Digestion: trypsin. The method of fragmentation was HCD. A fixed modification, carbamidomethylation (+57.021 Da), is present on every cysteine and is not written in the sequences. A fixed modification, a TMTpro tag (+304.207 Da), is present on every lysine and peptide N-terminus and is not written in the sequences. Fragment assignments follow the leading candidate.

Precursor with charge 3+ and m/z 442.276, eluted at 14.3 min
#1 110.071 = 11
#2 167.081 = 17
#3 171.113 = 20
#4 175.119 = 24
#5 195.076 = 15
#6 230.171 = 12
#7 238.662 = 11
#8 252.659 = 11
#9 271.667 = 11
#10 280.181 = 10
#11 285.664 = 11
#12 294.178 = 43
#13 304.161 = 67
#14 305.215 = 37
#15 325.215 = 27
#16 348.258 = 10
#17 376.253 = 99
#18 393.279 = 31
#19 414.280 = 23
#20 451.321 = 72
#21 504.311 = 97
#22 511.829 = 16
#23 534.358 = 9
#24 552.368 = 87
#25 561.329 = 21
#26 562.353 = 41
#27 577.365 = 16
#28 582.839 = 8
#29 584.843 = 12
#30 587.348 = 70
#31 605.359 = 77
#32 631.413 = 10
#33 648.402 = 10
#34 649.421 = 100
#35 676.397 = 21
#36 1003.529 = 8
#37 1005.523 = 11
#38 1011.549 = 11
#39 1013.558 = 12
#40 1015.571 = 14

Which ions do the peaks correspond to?
cleaved tag (305.215), y(3)^2+ (325.215), a(1) (348.258), b(1) (376.253), y(1) (451.321), b(2) (504.311), y(2)-H2O (534.358), y(2) (552.368), a(3) (577.365), b(3)-H2O (587.348), b(3) (605.359), y(3)-H2O (631.413), a(4) (648.402), y(3) (649.421), b(4) (676.397)

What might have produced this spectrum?
- AQTAPTK (prob. 0.99)